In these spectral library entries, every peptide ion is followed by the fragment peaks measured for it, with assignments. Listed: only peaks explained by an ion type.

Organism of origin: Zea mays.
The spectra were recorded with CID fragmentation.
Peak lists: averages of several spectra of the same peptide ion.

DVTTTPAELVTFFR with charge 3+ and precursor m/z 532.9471
298.13 [10] "b3-H2O"
399.18 [10] "b4-H2O"
411.22 [8] "internal-PAEL"
469.25 [18] "y3"
500.23 [23] "b5-H2O"
518.24 [8] "b5"
540.29 [17] "y9++"
570.29 [100] "y4"
590.81 [7] "y10++"
669.36 [70] "y5"
782.44 [32] "y6"
797.36 [9] "b8-H2O"
815.37 [10] "b8"
911.49 [25] "y7"
982.52 [13] "y8"
1079.57 [24] "y9"
Posterior probability: 99%

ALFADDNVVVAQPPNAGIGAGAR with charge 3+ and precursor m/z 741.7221
403.22 [6] "b4"
431.23 [6] "y5"
490.76 [100] "y11++"
601.33 [11] "y7"
747.32 [10] "b7"
786.41 [9] "y9"
846.39 [24] "b8"
883.46 [31] "y10"
945.46 [26] "b9"
980.52 [91] "y11"
1044.53 [8] "b10"
1108.57 [8] "y12"
1115.56 [11] "b11"
1116.55 [5] "b11 13C"
1243.63 [6] "b12"
Posterior probability: 99%

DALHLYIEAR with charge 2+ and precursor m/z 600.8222
246.16 [5] "y2"
300.16 [5] "b3"
322.18 [6] "internal-ALH"
364.23 [4] "internal-LHL"
375.19 [14] "y3"
409.21 [4] "a4"
414.20 [4] "internal-HLY"
437.21 [30] "b4"
451.24 [42] "y7++"
488.27 [9] "y4"
507.78 [8] "y8++"
522.30 [6] "a5"
550.29 [10] "b5"
591.81 [8] "precursor-H2O++"
651.34 [85] "y5"
713.35 [11] "b6"
764.42 [100] "y6"
901.47 [48] "y7"
955.48 [8] "b8"
1014.57 [7] "y8"
Posterior probability: 99%